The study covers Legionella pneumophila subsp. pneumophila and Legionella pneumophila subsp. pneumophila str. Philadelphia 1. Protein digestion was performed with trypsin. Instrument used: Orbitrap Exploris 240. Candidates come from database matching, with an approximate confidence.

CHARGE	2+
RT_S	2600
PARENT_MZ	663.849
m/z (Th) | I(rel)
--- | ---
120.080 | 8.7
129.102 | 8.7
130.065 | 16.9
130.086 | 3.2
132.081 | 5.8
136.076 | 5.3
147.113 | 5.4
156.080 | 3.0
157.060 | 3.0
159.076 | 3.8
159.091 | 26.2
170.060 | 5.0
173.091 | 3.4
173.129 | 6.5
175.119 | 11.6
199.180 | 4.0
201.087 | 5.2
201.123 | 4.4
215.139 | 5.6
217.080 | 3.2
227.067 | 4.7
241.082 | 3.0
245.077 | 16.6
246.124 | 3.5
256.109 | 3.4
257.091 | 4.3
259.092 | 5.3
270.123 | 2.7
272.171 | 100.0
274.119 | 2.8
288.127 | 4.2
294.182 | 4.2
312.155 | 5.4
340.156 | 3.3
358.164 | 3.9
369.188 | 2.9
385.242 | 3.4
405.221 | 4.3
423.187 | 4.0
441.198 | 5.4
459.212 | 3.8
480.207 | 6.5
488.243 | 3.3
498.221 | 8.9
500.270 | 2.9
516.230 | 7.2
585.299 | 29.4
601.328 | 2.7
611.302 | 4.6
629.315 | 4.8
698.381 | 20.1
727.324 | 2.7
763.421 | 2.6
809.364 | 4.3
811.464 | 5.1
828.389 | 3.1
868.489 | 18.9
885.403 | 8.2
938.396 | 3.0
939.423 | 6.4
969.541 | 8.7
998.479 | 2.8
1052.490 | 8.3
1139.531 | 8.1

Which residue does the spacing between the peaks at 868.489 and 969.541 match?
The observed gap, 101.052, agrees with the residue mass of threonine (T), 101.048.

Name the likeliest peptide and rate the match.
  EDLTGIIPTDPR 0.99

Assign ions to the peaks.
159.076 -> internal TG | 175.119 -> y1 | 215.139 -> internal LT | 217.080 -> a2 | 227.067 -> b2-H2O | 245.077 -> b2 | 272.171 -> y2 | 358.164 -> b3 | 369.188 -> y3-H2O | 385.242 -> internal LTGI | 441.198 -> b4-H2O | 459.212 -> b4 | 488.243 -> y4 | 498.221 -> b5-H2O | 516.230 -> b5 | 585.299 -> y5 | 611.302 -> b6-H2O | 629.315 -> b6 | 698.381 -> y6 | 811.464 -> y7 | 868.489 -> y8 | 969.541 -> y9

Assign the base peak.
At m/z 272.171: y2, corresponding to the last 2 residues (PR), charge 1+.

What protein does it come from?
Propionyl CoA carboxylase beta subunit (lpg1827, Q5ZUH1, Legionella pneumophila), residues 287 to 298.